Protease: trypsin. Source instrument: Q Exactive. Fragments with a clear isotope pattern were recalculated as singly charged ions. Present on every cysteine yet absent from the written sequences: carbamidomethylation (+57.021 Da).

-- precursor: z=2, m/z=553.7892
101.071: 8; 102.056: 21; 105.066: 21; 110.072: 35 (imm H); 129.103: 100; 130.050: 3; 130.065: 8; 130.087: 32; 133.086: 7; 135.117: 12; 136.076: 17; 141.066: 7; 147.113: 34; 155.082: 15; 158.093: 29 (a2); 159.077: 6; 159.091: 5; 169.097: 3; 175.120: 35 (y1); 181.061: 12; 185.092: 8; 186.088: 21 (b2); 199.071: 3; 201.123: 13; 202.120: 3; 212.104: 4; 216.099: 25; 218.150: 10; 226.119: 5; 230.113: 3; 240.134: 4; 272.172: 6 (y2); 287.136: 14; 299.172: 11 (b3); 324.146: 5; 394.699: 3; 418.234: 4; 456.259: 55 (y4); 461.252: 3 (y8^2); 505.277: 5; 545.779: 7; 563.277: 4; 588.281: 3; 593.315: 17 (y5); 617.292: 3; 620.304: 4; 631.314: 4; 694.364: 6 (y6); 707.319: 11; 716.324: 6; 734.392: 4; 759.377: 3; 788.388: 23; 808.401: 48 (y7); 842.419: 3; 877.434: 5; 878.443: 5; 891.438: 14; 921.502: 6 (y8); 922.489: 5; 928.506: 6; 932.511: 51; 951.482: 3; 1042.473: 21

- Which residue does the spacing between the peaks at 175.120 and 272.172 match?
  Observed 97.052, residue mass 97.053, matched to proline (P).

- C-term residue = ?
  It is arginine (R).

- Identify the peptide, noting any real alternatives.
  NALNTHPSPR
Confidence: 99%

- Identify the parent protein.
  adenylate kinase (Tb09.211.0350, Q38EC4), residues 78 to 87.

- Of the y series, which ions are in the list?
  y1, y2, y4, y5, y6, y7 and y8.